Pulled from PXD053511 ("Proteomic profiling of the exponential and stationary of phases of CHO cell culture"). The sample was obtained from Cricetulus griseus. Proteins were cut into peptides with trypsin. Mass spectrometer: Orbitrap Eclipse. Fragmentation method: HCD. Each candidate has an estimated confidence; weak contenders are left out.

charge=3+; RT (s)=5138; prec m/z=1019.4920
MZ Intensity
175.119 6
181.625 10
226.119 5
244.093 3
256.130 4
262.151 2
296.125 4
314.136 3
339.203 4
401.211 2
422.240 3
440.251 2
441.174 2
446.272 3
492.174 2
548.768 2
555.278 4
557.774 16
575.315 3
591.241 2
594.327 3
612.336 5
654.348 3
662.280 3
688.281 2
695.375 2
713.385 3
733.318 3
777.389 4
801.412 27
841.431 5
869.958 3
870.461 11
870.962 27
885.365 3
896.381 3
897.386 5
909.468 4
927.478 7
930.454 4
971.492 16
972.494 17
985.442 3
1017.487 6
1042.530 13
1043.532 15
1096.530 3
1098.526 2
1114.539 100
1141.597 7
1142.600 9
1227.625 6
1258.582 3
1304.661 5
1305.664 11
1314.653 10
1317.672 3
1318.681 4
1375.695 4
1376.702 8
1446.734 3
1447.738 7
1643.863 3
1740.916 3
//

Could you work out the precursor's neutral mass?
The neutral mass is 3055.454 Da, from (m/z − 1.00728) × 3.

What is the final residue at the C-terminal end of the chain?
Arginine (R).

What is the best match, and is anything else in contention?
ATTPQLTDVSEDLDQQSLPSEPEEALSR
Estimated confidence: 99%

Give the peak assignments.
1114.539 y10
801.412 y7
557.774 y10²⁺
1314.653 y12
927.478 b9
1017.487 y9
175.119 y1
1227.625 y11
612.336 b6
226.119 PQ internal
909.468 b9-H2O
930.454 y8
256.130 b3-H2O
339.203 PQL internal
296.125 PSE-H2O internal
555.278 PQLTD internal
446.272 y4
654.348 PQLTDV internal
575.315 y5
1258.582 b12
314.136 PSE internal
1096.530 y10-H2O
244.093 DQ internal
713.385 b7
594.327 b6-H2O
440.251 TPQL internal
262.151 y2
401.211 y7²⁺
548.768 y10-H2O²⁺
695.375 b7-H2O

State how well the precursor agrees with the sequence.
Referenced to the computed m/z of 1019.4896, the error is +2.4 ppm.